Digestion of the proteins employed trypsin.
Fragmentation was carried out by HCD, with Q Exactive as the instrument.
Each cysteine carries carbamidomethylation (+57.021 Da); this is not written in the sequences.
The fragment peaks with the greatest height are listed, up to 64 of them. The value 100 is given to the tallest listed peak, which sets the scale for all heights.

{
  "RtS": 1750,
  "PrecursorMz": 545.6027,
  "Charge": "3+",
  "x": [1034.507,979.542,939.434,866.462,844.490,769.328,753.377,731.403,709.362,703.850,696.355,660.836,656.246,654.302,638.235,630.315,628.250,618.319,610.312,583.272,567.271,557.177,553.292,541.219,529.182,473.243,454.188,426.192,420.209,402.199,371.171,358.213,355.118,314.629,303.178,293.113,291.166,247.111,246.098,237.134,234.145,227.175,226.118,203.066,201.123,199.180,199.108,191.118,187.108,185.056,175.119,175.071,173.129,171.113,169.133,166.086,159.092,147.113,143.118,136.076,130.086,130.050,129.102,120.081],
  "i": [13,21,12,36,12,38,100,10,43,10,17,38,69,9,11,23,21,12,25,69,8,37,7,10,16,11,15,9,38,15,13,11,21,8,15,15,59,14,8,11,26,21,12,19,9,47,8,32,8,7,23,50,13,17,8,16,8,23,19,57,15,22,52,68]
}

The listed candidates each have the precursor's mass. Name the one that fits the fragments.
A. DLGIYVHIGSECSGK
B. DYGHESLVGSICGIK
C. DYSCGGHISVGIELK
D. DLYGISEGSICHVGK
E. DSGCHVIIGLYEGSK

The peptide is DSGCHVIIGLYEGSK (E).

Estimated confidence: very strong, 99%
Identified fragments: 129.102 is y(1)-H2O+; 130.086 is y(1)-NH3+; 136.076 is imm Y; 143.118 is internal-IG-CO; 147.113 is y(1)+; 171.113 is internal-IG; 175.071 is a(2)+; 185.056 is b(2)-H2O+; 199.180 is internal-II-CO; 203.066 is b(2)+; 227.175 is internal-II; 234.145 is y(2)+; 237.134 is internal-HV; 291.166 is y(3)+; 293.113 is internal-YE; 355.118 is internal-GCH; 402.199 is y(4)-H2O+; 420.209 is y(4)+; 454.188 is internal-GCHV; 529.182 is a(5)+; 557.177 is b(5)+; 583.272 is y(5)+; 628.250 is a(6)+; 638.235 is b(6)-H2O+; 656.246 is b(6)+; 696.355 is y(6)+; 753.377 is y(7)+; 769.328 is b(7)+; 866.462 is y(8)+; 939.434 is b(9)+; 979.542 is y(9)+; 1034.507 is b(10)-H2O+